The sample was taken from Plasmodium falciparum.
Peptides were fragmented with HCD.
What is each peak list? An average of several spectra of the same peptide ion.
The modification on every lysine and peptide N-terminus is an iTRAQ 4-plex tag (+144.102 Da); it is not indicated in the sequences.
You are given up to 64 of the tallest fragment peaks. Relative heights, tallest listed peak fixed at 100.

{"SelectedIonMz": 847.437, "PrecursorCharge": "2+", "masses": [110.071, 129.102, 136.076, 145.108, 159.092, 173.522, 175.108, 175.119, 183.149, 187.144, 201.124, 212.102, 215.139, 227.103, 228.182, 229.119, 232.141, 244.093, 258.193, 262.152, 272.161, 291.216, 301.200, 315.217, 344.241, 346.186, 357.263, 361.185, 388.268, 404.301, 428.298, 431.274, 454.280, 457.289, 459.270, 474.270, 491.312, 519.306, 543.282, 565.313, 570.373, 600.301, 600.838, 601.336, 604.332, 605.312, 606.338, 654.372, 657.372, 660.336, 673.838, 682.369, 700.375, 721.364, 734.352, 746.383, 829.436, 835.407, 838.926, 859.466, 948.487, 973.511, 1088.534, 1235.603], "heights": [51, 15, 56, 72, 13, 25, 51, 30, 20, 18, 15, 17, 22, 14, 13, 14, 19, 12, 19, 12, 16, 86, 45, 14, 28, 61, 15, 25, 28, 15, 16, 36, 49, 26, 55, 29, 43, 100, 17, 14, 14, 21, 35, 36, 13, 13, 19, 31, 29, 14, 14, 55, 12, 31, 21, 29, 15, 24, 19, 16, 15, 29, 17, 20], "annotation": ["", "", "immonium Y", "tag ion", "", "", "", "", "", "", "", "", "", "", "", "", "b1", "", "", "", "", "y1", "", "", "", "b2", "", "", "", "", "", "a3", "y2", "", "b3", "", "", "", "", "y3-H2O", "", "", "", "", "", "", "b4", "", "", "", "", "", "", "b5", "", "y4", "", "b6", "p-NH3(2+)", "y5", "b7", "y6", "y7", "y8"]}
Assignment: SNIFDNLYEYK (99%)
Modified residues: only the fixed ones | Calculated mass: 1692.8603 Da | Explained intensity: 38% | Cleavages seen: 9 of 10